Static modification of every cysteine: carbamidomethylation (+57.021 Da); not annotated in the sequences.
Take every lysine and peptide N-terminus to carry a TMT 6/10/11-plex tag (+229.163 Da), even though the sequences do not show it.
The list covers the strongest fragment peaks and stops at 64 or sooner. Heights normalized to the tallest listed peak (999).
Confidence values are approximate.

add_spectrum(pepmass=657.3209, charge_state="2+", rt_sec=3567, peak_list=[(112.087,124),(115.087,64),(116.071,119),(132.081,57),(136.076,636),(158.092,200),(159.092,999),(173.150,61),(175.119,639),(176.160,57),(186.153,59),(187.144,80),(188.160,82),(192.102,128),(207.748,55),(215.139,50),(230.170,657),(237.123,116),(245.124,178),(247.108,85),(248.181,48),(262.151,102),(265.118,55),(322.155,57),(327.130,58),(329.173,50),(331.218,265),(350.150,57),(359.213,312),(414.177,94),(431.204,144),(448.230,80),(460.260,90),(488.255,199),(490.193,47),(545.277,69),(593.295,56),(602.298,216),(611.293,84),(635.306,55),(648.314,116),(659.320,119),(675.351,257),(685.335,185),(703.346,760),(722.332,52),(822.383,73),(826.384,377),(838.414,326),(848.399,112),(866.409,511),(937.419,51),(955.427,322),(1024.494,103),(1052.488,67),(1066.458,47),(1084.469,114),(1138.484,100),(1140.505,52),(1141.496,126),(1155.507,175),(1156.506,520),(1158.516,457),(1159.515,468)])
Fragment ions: 175.119 is y1 +R, 262.151 is y2 +S, 448.230 is y3 +W, 611.293 is y4 +Y, 826.384 is y7 +GGT, 955.427 is y8 +E, 359.213 is b1 +E, 488.255 is b2 +E, 545.277 is b3 +G, 602.298 is b4 +G, 703.346 is b5 +T, 866.409 is b6 +Y, 1052.488 is b7 +W, 158.092 is y1-17, 245.124 is y2-17, 431.204 is y3-17, 937.419 is y8-18, 685.335 is b5-18, 848.399 is b6-18, 331.218 is a1, 460.260 is a2, 675.351 is a5, 838.414 is a6, 1024.494 is a7, 648.314 is precursor-18(2+), 237.123 is internal-TY-28, 247.108 is internal-TY-18, 265.118 is internal-TY, 322.155 is internal-YW-28, 350.150 is internal-YW, 112.087 is immonium R-17, 136.076 is immonium Y, 159.092 is immonium W, 230.170 is cleaved tag
Possible identities:
* EEGGTYWSR, confident, 99%
PTMs: only the fixed ones
Elemental formula: C55[13C]4H85N14[15N]O19
Calculated mass: 1312.6251 Da
Precursor error: +1.7 ppm
Explained intensity: 71%
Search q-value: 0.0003
Taxon: Mus musculus
Neutral mass: 1312.627 Da
Order taken from the database: none

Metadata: Material from Mus musculus was analysed. The sample: material: heart; mixed conditions: sexes and strains or genotypes in one TMT set; fraction: 3. Protein digestion was performed with trypsin. Instrument = Q Exactive HF; fragmentation = HCD.